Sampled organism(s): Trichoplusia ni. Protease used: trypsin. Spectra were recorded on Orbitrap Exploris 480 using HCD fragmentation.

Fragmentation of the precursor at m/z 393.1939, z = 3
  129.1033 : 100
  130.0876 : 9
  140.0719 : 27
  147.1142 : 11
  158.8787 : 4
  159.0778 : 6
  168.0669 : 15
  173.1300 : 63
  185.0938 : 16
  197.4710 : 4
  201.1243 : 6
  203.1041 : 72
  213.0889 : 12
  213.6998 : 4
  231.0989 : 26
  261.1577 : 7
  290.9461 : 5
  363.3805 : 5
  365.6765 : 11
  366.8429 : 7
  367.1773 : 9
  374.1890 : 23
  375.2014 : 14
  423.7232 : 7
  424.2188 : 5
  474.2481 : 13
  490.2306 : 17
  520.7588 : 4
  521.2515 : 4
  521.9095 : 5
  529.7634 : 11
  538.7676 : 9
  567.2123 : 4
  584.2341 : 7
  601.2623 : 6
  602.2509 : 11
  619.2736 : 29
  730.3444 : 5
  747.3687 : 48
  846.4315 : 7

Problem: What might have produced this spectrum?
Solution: TETVKEDNNK, 99%

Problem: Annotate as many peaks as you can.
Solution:
m/z 129.1033: y1-H2O
m/z 203.1041: a2
m/z 173.1300: internal TV-CO
m/z 747.3687: y6
m/z 619.2736: y5
m/z 231.0989: b2
m/z 374.1890: y6(2+)
m/z 490.2306: y4
m/z 375.2014: y3
m/z 474.2481: y8(2+)
m/z 213.0889: b2-H2O
m/z 365.6765: y6-NH3(2+)
m/z 529.7634: y9-H2O(2+)
m/z 147.1142: y1
m/z 602.2509: y5-NH3
m/z 538.7676: y9(2+)
m/z 130.0876: y1-NH3
m/z 261.1577: y2
m/z 846.4315: y7
m/z 423.7232: y7(2+)
m/z 201.1243: internal TV
m/z 601.2623: y5-H2O
m/z 730.3444: y6-NH3